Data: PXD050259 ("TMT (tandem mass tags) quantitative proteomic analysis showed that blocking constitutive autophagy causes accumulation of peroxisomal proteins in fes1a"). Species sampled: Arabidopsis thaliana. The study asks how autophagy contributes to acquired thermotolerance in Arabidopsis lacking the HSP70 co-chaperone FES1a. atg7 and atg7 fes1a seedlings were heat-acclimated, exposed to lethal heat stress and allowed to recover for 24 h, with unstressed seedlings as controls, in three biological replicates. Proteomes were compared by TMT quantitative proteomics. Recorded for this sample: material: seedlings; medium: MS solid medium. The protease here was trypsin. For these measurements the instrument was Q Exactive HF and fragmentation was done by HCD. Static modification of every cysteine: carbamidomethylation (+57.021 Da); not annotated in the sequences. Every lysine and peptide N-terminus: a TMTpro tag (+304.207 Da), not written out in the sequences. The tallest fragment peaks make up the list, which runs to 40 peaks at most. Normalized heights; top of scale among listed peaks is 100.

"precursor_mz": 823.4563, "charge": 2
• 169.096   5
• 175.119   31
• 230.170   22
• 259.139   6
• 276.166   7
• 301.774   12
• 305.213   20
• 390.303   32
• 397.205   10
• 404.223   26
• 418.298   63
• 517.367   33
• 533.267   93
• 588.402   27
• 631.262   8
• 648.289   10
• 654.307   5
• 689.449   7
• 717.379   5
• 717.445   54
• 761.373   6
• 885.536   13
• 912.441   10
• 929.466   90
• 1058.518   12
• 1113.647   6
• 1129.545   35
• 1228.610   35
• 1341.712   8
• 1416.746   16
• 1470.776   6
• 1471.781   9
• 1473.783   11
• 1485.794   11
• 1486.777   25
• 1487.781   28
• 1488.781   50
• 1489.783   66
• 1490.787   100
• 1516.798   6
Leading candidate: LVAEPAIDEQTR (99%)
PTMs: only the fixed ones; Elemental formula: C65[13C]7H121N17[15N]2O24; Mass error: -1.6 ppm; Explained intensity: 64%; Backbone bonds with an ion: 10 of 11; Measured neutral mass: 1644.898 Da
Peak assignments: y4 533.27, y8 929.47, b1 418.30, b4 717.45, y11 1228.61, y10 1129.55, b2 517.37, a1 390.30, y1 175.12, b3 588.40, y3 404.22, intact tag 305.21, b6 885.54, y9 1058.52, y8-NH3 912.44, y5 648.29, int(VAEP) 397.21, b11 1471.78, y5-NH3 631.26, y2 276.17, a4 689.45, y2-NH3 259.14, y6 761.37, b8 1113.65, int(PA) 169.10, int(PAIDEQ) 654.31